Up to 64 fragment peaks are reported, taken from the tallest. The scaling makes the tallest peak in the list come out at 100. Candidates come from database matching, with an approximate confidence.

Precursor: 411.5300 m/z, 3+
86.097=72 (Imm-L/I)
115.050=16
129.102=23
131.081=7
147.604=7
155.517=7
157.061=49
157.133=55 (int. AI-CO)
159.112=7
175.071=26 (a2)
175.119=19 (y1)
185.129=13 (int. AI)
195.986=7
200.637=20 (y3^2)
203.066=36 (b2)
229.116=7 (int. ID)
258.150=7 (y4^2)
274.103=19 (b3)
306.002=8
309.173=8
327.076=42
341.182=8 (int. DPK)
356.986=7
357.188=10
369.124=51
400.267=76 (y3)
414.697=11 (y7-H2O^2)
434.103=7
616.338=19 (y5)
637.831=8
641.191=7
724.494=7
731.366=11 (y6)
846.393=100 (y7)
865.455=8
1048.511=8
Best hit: SDAIDDTDPKR [very high, 99%]
Modifications: none
Formula: C49H81N15O22
Mass error: +0.1 ppm
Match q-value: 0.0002
Organism: Flavobacterium johnsoniae
Residues whose order the peaks leave open: S1-D2, P9-K10

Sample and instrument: Sample: Flavobacterium johnsoniae. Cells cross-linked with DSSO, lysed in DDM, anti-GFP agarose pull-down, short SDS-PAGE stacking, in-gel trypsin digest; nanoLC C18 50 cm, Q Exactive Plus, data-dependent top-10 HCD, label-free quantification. Recorded for this sample: strain: CJ1827 (streptomycin-resistant derivative of ATCC 17061); material: cell lysate; medium: Casitone Yeast Extract (CYE); extract: anti-GFP co-immunoprecipitation after DSSO cross-linking. Digest: trypsin. Recorded on Q Exactive Plus. Fragment peaks have been charge-reduced to 1+ wherever their charge could be determined.